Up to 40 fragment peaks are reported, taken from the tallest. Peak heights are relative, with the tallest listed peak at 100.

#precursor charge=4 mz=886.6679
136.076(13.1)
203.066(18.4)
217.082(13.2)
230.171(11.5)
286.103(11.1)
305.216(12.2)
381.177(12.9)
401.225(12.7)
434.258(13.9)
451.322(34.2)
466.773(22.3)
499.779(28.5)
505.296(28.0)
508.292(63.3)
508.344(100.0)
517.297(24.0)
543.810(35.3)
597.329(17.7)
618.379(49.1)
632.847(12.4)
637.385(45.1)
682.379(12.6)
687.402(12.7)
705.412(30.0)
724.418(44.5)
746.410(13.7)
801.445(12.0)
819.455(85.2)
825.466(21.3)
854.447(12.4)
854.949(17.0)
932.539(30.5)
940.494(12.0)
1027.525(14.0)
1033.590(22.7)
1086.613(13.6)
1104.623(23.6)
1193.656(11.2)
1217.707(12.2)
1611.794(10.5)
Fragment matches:
203.066,internal-SD
217.082,internal-DT
305.216,cleaved tag
434.258,b1
451.322,y1
505.296,b2
508.344,y2
618.379,b3
637.385,y3
687.402,b4-H2O
705.412,b4
724.418,y4
801.445,b5-H2O
819.455,b5
825.466,y5
932.539,b6
940.494,y6
1027.525,y7
1033.590,b7
1086.613,b8-H2O
1104.623,b8
1217.707,b9
Call: (tmtpro)-EALSNLTALTSDSDTDSSSDSDSDTSEGK(tmtpro)
Confidence: very strong
Mods: a TMTpro tag on the N-terminus and a TMTpro tag on K29
Calculated monoisotopic mass: 3542.6364 Da
Intensity explained: 65%
Bonds covered: 16 of 28
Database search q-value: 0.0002
Source protein: Small ribosomal subunit protein mS39 (PTCD3, Q96EY7)
Location: 661-689
Organism: Homo sapiens
Measured neutral mass: 3542.642 Da
Residues the ladder does not order: T10-D22

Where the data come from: The sample originates from Homo sapiens. The sample: material: cells. Proteins were cut into peptides with trypsin. How were the ions fragmented? By HCD.